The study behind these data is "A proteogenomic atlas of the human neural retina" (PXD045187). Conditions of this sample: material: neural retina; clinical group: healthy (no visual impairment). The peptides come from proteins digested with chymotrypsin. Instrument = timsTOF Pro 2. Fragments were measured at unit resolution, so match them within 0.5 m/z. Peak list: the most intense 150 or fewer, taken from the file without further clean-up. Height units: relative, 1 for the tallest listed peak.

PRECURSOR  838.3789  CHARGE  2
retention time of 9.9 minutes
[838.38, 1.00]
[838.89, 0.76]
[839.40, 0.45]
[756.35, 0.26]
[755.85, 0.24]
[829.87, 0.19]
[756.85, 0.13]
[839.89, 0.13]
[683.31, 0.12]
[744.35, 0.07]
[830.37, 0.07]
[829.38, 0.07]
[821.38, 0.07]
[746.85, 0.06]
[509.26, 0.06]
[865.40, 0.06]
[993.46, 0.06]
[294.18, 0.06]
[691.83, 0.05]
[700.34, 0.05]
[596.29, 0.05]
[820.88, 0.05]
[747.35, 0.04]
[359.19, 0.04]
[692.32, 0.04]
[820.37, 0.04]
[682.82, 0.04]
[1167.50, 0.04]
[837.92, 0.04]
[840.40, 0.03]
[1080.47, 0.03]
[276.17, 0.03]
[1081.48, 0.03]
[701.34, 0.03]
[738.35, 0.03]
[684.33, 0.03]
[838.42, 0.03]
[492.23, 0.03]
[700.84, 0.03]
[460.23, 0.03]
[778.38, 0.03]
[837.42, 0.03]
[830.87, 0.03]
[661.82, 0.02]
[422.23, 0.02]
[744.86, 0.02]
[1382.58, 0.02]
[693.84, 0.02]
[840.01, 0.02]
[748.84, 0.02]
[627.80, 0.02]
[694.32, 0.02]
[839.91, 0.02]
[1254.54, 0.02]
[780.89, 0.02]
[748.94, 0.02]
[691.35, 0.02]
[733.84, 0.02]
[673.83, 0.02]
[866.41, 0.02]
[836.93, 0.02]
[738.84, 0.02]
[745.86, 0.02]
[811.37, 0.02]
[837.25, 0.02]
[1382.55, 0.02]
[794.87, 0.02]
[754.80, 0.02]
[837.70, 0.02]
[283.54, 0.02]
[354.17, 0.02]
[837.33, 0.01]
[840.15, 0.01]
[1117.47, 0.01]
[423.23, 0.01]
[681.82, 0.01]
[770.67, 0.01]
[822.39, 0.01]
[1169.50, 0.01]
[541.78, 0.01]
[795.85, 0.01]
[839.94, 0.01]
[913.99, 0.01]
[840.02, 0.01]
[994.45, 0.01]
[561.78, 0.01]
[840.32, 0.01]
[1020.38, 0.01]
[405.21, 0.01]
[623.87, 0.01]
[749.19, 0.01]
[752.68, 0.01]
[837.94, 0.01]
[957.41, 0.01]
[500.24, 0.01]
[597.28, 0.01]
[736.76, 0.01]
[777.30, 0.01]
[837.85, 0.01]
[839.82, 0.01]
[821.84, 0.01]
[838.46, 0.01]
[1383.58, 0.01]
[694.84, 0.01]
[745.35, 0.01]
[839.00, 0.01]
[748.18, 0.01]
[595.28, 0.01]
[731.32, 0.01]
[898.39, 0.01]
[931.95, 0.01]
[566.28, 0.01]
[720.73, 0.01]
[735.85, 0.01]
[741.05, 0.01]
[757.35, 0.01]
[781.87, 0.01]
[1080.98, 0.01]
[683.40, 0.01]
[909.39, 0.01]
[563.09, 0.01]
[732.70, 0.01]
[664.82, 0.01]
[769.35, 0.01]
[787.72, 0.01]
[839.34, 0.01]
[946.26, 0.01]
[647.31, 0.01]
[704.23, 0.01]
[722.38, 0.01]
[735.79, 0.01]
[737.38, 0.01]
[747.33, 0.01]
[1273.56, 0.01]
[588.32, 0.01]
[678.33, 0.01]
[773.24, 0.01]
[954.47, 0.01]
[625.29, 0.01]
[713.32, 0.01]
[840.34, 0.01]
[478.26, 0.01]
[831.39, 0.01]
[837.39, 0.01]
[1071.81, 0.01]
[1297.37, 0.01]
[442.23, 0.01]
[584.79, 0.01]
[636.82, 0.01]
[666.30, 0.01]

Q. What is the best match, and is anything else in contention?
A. STTSTGRSSQSSSQQF, almost certain, 99%

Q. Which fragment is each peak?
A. [(276.17, "y2-H2O"), (294.18, "y2"), (359.19, "b4-H2O"), (405.21, "y3-NH3"), (422.23, "y3"), (460.23, "b5-H2O"), (478.26, "b5"), (492.23, "y4-NH3"), (509.26, "y4"), (596.29, "y5"), (597.28, "y5 isotope"), (627.80, "b13++"), (666.30, "y6-NH3"), (683.31, "y6"), (691.35, "b7"), (691.83, "b14++"), (693.84, "y13++"), (744.35, "y14++"), (755.85, "b15++"), (778.38, "b8"), (811.37, "y7"), (829.38, "precursor-H2O++"), (865.40, "b9"), (866.41, "b9 isotope"), (898.39, "y8"), (993.46, "b10"), (994.45, "b10 isotope"), (1080.47, "b11"), (1167.50, "b12"), (1254.54, "b13"), (1382.58, "b14"), (1383.58, "b14 isotope")]